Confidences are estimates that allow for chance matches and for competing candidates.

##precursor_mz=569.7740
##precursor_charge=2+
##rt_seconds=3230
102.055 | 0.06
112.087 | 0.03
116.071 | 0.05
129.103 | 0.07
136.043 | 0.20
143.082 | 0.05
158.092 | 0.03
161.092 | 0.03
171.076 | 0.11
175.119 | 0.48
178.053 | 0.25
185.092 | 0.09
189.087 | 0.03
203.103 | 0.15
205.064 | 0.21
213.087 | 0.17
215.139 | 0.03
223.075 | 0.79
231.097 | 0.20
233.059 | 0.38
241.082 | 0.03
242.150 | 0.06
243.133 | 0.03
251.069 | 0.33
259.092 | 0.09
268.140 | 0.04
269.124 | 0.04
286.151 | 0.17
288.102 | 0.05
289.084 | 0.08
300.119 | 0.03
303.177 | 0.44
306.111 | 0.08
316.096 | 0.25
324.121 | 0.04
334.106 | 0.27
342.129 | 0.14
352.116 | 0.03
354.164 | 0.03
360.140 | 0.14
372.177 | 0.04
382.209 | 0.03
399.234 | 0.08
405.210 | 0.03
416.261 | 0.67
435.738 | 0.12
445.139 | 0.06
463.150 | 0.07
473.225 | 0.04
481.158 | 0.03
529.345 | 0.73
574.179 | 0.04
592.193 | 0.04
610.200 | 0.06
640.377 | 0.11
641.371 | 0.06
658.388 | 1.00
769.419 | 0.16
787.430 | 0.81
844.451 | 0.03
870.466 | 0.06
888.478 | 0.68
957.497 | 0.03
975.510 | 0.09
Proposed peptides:
1) M(+31.99)STEEIIQR [0.90]
Precursor error: -0.1 ppm; Intensity explained: 86%; Cleavages seen: 8 of 8; Protein match: 26S proteasome regulatory subunit 6A (PSMC3, P17980); Position in protein: 36-44; Organism: Homo sapiens; Residues the ladder does not order: none
Fragment ions: 658.39 is y5, 787.43 is y6, 223.08 is a2, 529.35 is y4, 888.48 is y7, 416.26 is y3, 175.12 is y1, 303.18 is y2, 233.06 is b2-18, 251.07 is b2, 334.11 is b3-18, 231.10 is TE internal, 136.04 is a1, 213.09 is TE-18 internal, 286.15 is y2-17, 769.42 is y6-18, 203.10 is TE-28 internal, 360.14 is TEE internal, 342.13 is TEE-18 internal, 435.74 is y7-18^2+, 171.08 is ST-18 internal, 640.38 is y5-18, 259.09 is EE internal, 975.51 is y8, 399.23 is y3-17, 463.15 is b4-18, 870.47 is y7-18, 242.15 is IQ internal, 610.20 is b5, 102.06 is imm(E), 473.23 is TEEI internal, 324.12 is a3, 592.19 is b5-18, 372.18 is EEI internal, 158.09 is y1-17, 241.08 is EE-18 internal, 354.16 is EEI-18 internal, 352.12 is b3, 189.09 is ST internal, 481.16 is b4, 161.09 is ST-28 internal, 112.09 is imm(R-17), 957.50 is y8-18, 215.14 is EI-28 internal, 243.13 is EI internal

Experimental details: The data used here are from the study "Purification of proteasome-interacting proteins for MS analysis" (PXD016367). The material is from Homo sapiens. Formaldehyde cross-linking, lysis with bortezomib, anti-FLAG agarose pull-down, 3xFLAG peptide elution, decrosslinking in LDS buffer, short SDS-PAGE, in-gel trypsin digestion, LC-MS/MS on Q Exactive. Recorded for this sample: strain: HCT116; material: cells; genotype: PSMD6-EGFP-3xFLAG knock-in (homozygous); treatment: formaldehyde cross-linking 0.2%; extract: anti-FLAG pull-down, FLAG peptide elution. Proteins were subjected to digestion with trypsin. Data were collected with HCD fragmentation on Q Exactive.